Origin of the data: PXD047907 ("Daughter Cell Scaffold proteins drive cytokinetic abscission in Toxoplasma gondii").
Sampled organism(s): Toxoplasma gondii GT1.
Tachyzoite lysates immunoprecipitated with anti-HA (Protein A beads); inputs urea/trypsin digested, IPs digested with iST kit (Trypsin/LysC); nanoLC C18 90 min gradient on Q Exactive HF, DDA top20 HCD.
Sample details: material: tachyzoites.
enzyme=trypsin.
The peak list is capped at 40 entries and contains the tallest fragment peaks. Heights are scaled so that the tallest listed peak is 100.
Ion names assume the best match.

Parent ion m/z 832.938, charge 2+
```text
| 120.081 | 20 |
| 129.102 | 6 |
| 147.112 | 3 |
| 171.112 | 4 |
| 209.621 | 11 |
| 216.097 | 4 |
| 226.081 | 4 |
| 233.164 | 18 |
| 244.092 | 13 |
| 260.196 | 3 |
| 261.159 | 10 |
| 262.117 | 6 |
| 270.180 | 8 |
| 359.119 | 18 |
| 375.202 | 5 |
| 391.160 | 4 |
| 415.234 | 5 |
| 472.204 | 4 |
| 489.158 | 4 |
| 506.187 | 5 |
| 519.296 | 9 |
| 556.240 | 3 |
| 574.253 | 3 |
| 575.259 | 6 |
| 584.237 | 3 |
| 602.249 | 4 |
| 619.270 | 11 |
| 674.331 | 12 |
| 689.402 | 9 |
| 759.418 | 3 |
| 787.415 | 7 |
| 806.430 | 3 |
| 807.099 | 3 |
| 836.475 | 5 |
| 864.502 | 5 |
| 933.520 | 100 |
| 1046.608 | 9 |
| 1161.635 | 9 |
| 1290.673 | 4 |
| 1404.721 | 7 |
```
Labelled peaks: y(1) +K (147.112); y(2) +L (260.196); y(4) +C[+57.0215]V (519.296); y(6) +GL (689.402); y(7) +F (836.475); y(8) +P (933.520); y(9) +I (1046.608); y(10) +D (1161.635); y(11) +E (1290.673); y(12) +N (1404.721); b(2) +LF (261.159); b(3) +N (375.202); b(5) +ED (619.270); y(1)-H2O (129.102); b(5)-NH3 (602.249); a(2) (233.164); GL internal (171.112); NE-CO internal (216.097); NE-H2O internal (226.081); NE internal (244.092); FN internal (262.117); NED internal (359.119); FNE internal (391.160); IPFG internal (415.234); NEDI internal (472.204); FNED internal (506.187); PFGLC[+57.0215]V internal (674.331); Imm-F (120.081)
Proposed sequence: LFNEDIPFGLC[+57.0215]VLK (99%)
PTMs: carbamidomethylation on C11
Molecular formula: C78H121N17O21S
Theoretical neutral mass: 1663.8644 Da
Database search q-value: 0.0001
Taxon: Toxoplasma gondii
Measured neutral mass: 1663.861 Da
Order not fixed by the main ion series: L1-F2, G9-L10, C11-V12